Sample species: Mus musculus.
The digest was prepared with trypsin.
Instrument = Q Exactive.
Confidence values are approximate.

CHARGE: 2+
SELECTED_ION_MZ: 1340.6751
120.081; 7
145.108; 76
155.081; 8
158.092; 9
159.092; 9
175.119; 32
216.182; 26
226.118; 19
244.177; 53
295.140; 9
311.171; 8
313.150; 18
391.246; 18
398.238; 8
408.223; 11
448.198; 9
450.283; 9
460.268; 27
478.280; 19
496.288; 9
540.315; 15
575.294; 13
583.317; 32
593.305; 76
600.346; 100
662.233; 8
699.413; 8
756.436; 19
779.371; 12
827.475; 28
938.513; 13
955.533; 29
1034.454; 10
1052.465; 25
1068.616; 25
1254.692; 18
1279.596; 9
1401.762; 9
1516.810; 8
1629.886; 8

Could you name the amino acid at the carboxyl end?
It is arginine (R).

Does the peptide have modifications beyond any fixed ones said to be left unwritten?
Yes, namely an iTRAQ 4-plex tag on the N-terminus and deamidation on N4.

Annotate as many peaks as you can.
175.119 -> y1 +R; 600.346 -> y6; 699.413 -> y7 +V; 756.436 -> y8 +G; 827.475 -> y9 +A; 955.533 -> y10 +Q; 1068.616 -> y11 +I; 1254.692 -> y12 +W; 1401.762 -> y13 +F; 244.177 -> b1 +(+144.10)-V; 391.246 -> b2 +F; 478.280 -> b3 +S; 593.305 -> b4 +N(+0.98); 779.371 -> b6 +GE; 1052.465 -> b9 +GTD; 1279.596 -> b11 +IN; 158.092 -> y1-NH3; 583.317 -> y6-NH3; 938.513 -> y10-NH3; 460.268 -> b3-H2O; 575.294 -> b4-H2O; 1034.454 -> b9-H2O; 216.182 -> a1; 450.283 -> a3; 155.081 -> PG internal; 226.118 -> PGA internal; 311.171 -> GVPG internal; 313.150 -> PGAS internal; 448.198 -> NFW internal; 120.081 -> F immonium; 159.092 -> W immonium; 145.108 -> tag ion

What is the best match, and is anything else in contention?
(+144.10)-VFSN(+0.98)GEGTDINFWIQAGVPGASLR
Match probability: 0.99